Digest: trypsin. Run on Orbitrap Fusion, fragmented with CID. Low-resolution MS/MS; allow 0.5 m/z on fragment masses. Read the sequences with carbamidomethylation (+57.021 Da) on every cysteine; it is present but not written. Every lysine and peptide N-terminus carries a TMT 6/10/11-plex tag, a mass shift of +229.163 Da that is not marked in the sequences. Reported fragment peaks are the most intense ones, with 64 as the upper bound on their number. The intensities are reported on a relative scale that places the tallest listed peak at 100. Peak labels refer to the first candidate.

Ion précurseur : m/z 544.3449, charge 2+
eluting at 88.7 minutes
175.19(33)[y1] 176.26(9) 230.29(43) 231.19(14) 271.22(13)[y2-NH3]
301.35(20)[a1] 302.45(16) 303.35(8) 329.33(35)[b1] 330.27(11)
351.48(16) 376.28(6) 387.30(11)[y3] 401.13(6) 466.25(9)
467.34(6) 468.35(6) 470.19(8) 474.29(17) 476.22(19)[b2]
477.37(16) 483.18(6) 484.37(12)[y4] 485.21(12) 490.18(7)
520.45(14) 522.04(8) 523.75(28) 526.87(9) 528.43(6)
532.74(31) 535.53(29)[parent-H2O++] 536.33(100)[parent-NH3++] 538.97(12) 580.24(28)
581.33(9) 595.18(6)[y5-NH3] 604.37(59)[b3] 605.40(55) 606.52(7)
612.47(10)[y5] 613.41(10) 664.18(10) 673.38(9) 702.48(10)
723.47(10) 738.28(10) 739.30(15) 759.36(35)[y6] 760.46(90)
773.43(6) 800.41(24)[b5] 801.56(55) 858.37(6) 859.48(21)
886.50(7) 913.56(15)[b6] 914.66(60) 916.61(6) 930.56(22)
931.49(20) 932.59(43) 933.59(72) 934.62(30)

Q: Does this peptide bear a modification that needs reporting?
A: No modification to report.

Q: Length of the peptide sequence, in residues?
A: 7 residues in total.

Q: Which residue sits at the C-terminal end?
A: Arginine, written R.

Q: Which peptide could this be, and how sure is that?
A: VFQPVIR
Reliability: almost certain

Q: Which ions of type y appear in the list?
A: y1, y3, y4, y5 and y6.

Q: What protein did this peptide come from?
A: histone deacetylase (PAPYR_2884, A0ABQ8URG7), residues 236 to 242.

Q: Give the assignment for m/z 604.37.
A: It is b3 at m/z 604.37: the first 3 residues (VFQ), charge 1+.

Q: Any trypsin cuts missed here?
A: No.